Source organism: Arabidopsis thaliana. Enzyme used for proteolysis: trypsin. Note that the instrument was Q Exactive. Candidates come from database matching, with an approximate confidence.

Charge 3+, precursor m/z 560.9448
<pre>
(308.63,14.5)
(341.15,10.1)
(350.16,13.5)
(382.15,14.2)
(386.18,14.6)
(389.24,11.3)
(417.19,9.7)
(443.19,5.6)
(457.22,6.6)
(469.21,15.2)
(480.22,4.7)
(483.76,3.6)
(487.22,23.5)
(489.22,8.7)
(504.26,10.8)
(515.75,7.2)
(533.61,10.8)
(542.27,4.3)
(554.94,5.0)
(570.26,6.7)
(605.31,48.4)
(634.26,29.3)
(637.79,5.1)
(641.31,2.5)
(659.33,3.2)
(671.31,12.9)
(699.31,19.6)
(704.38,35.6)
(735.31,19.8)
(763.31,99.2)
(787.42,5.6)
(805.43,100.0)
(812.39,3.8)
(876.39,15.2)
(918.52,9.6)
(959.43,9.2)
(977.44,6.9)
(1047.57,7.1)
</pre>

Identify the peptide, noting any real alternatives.
RNDTM(+15.99)ELTVTDIEK - confident, 99%

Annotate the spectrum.
308.63 b5-H2O^2+
382.15 b6^2+
386.18 b3
389.24 y3
469.21 b4-H2O
480.22 b8-H2O^2+
487.22 b4
489.22 b8^2+
504.26 y4
554.94 precursor-H2O^3+
570.26 b5-CH4SO
605.31 y5
634.26 b5
637.79 b11-H2O^2+
699.31 b6-CH4SO
704.38 y6
735.31 a6
763.31 b6
787.42 y7-H2O
805.43 y7
812.39 b7-CH4SO
876.39 b7
918.52 y8
959.43 b8-H2O
977.44 b8
1047.57 y9

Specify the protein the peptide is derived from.
ATP synthase subunit delta, chloroplastic (ATPD, Q9SSS9), residues 65 to 78.